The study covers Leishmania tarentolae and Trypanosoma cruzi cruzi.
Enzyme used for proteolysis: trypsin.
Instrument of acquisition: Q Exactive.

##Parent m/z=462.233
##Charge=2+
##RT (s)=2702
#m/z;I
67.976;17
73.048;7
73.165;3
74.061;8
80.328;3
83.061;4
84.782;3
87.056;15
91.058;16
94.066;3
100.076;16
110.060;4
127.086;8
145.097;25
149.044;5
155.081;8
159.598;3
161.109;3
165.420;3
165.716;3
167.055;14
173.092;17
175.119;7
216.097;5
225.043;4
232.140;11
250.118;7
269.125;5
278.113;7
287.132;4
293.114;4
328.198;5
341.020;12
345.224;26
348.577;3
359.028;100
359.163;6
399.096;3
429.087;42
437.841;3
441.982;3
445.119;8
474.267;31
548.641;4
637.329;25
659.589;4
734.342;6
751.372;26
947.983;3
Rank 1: ATNYEIGR
ID confidence: 0.99
PTMs: none; Theoretical neutral mass: 922.4508 Da; Observed mass: 922.451 Da
Matched peaks: imm. T 74.061; imm. N 87.056; a2 145.097; b2-H2O 155.081; b2 173.092; y1 175.119; y2 232.140; b3-H2O 269.125; b3 287.132; y3-NH3 328.198; y3 345.224; y4 474.267; y5 637.329; y6-NH3 734.342; y6 751.372